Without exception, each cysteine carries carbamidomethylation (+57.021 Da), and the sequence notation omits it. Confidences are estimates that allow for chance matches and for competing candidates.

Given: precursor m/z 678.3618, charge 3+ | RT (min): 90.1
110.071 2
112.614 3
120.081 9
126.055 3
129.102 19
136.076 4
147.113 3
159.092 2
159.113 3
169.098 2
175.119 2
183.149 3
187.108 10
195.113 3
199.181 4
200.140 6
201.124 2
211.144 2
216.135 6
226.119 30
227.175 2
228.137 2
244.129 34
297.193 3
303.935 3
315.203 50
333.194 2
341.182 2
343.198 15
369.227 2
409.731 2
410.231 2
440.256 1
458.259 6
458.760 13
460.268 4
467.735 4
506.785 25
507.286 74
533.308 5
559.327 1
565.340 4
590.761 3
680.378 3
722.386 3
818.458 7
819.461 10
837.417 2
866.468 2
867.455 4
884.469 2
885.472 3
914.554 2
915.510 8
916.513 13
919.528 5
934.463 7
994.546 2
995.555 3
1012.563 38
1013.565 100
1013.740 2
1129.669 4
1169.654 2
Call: LINKPGLDTFPDYGDVLR
Confidence: 0.90
Cleavages seen: 6 of 17
Protein match: Death domain-associated protein 6 (Daxx, O35613)
Organism: Mus musculus
Observed mass: 2032.064 Da
Annotation: 120.081: imm F; 136.076: imm Y; 175.119: y1; 199.181: a2; 227.175: b2; 467.735: y8²⁺; 559.327: y5; 722.386: y6; 837.417: y7; 934.463: y8
Further peaks fit a co-eluting peptide: VSGVPPPQIFWK, 2+, precursor 677.88. Ions: 147.113: y1; 187.108: b2; 244.129: b3; 333.194: y2; 343.198: b4; 818.458: y6; 915.510: y7; 1012.563: y8

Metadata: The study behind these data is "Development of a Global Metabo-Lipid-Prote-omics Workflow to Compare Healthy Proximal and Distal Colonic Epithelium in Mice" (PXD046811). This sample is of Mus musculus origin. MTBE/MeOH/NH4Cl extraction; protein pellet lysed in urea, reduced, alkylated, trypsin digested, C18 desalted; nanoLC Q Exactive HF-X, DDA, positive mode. The peptides come from proteins digested with trypsin. MS2 spectra: HCD, acquired on Q Exactive HF-X.